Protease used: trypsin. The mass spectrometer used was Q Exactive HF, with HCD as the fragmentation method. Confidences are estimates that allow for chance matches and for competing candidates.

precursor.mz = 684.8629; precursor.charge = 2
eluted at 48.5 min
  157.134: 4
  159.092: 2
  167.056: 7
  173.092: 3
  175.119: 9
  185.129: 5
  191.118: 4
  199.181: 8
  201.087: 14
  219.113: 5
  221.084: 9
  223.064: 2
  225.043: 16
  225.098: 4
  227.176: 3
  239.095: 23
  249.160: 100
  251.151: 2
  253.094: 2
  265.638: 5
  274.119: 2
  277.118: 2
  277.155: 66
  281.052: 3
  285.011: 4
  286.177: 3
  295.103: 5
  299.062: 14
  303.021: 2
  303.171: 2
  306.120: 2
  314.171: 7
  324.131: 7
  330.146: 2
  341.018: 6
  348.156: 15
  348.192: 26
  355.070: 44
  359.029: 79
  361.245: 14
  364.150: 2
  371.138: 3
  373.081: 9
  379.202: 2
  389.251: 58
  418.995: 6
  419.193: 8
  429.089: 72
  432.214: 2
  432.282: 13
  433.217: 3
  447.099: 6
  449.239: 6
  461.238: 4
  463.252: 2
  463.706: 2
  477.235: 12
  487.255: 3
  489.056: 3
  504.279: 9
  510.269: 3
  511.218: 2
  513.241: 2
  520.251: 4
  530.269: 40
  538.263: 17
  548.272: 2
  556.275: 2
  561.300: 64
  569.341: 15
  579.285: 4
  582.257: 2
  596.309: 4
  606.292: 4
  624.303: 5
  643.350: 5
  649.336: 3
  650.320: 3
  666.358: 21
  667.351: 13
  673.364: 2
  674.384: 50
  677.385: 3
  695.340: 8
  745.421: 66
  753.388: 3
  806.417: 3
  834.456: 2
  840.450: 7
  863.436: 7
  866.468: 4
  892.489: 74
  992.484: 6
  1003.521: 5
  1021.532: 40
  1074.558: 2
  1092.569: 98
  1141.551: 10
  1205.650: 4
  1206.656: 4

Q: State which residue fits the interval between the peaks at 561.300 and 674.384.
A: Gap 113.084: leucine or isoleucine (L/I), residue mass 113.084.

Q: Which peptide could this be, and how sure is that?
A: YLAEFAIGDK[+86.0368]R [fairly high]

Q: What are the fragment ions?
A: y(1) at 175.12, y(2) at 389.25, y(3) at 504.28, y(4) at 561.30, y(5) at 674.38, y(6) at 745.42, y(7) at 892.49, y(8) at 1021.53, y(9) at 1092.57, y(10) at 1205.65, b(2) at 277.16, b(3) at 348.19, b(4) at 477.24, b(5) at 624.30, b(6) at 695.34, y(3)-NH3 at 487.26, y(8)-H2O at 1003.52, y(9)-H2O at 1074.56, b(5)-H2O at 606.29, a(2) at 249.16, a(4) at 449.24, a(5) at 596.31, int LA-CO at 157.13, int AE-CO at 173.09, int LA at 185.13, int FA-CO at 191.12, int AE at 201.09, int FA at 219.11, int EF at 277.12, int LAE at 314.17, int AEF-H2O at 330.15, int AEF at 348.16, int AEFA at 419.19, int LAEF at 461.24, y(10) 13C at 1206.66

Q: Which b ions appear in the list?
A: b2, b3, b4, b5 and b6.

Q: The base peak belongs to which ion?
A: The peak at m/z 249.160 is the ion a(2), which here means the first 2 residues (YL), charge 1+, minus CO.

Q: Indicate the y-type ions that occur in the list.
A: y1, y2, y3, y4, y5, y6, y7, y8, y9 and y10.

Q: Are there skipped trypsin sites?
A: No missed cleavages.